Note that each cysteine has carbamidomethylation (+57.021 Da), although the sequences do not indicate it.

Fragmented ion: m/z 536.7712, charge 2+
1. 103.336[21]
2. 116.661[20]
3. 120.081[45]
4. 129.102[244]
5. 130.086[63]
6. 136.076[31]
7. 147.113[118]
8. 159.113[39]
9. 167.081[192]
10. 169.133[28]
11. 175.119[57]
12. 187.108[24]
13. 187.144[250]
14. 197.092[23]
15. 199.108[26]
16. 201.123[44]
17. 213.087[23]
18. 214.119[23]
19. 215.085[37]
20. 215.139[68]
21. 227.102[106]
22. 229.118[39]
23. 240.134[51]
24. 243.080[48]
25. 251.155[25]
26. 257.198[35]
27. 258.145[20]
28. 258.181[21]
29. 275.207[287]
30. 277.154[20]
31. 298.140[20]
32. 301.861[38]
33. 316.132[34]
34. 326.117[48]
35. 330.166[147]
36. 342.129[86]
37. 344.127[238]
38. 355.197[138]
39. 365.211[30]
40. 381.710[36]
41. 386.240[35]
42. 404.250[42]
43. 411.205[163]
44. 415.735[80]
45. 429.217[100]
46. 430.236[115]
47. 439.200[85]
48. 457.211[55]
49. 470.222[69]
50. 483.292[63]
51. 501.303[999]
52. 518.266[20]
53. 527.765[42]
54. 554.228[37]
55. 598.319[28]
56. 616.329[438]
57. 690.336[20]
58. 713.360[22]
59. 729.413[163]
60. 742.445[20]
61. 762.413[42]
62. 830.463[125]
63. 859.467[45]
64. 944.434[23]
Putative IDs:
1. (pyro)-QMTIDPEKK, confident, 99%
Modified residues: cyclisation to pyroglutamate on the N-terminus; Formula: C46H77N11O16S; Precursor mass error: +0.7 ppm; Matched intensity: 81%; Cleavages seen: 7 of 8; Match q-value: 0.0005; Protein match: Mammalian ependymin-related protein 1 (EPDR1, A0A2B4S3F7); Neutral mass: 1071.528 Da; Residues the ladder does not order: Q1-M2
Fragment annotation:
ion	m/z
y1 +K	147.113
y2 +K	275.207
y3 +E	404.250
y4 +P	501.303
y4²⁺	251.155
y5 +D	616.329
y6 +I	729.413
y6²⁺	365.211
y7 +T	830.463
y7²⁺	415.735
b2 +(pyro)-QM	243.080
b3 +T	344.127
b4 +I	457.211
y1-H2O	129.102
y1-NH3	130.086
y2-H2O	257.198
y2-NH3	258.181
y3-H2O	386.240
y4-H2O	483.292
y5-H2O	598.319
b3-H2O	326.117
b4-H2O	439.200
b5-H2O	554.228
a2	215.085
a3	316.132
a4	429.217
prec-H2O²⁺	527.765
internal TI-CO	187.144
internal PE-CO	199.108
internal ID-CO	201.123
internal DP	213.087
internal TI	215.139
internal PE	227.102
internal ID	229.118
internal EK-H2O	240.134
internal EK	258.145
internal TID	330.166
internal DPE	342.129
internal PEK	355.197
internal DPEK	470.222

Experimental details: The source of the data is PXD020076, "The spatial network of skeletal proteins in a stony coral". The sample under study is from Stylophora pistillata. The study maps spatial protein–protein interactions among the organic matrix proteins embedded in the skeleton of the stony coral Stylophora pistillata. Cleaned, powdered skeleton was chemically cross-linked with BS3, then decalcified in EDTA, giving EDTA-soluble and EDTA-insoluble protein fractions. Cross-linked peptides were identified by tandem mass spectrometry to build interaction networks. Sample details: material: skeleton (cleaned skeletal powder); treatment: BS3 cross-linking; extract: EDTA-soluble skeletal organic matrix. The proteins were cleaved with trypsin. MS/MS acquired on Q Exactive HF.